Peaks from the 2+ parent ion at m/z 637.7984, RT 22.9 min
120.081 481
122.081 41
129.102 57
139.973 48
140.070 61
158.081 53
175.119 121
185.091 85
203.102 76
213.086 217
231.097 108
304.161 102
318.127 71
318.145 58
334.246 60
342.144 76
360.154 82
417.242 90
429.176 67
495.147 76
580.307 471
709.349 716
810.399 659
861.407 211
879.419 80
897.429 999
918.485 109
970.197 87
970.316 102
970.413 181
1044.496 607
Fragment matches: y1 +R (175.12) | y2 +E (304.16) | y3 +I (417.24) | y4 +Y (580.31) | y5 +E (709.35) | y6 +T (810.40) | y7 +S (897.43) | y8 +F (1044.50) | b2 +ET (231.10) | y7-H2O (879.42) | b2-H2O (213.09) | b3-H2O (360.15) | a2 (203.10) | internal-STE (318.13) | Imm-F (120.08)
Possible peptides:
  ETFSTEYIER: 99%
PTMs: none
Share of listed intensity explained: 78%
Bonds covered: 8 of 9
Precursor neutral mass: 1273.582 Da
Order not fixed by the main ion series: E1-T2

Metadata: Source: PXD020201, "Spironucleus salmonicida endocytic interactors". The sample material stems from Spironucleus salmonicida. The sample was digested using trypsin. The spectra were recorded on Orbitrap Fusion Lumos.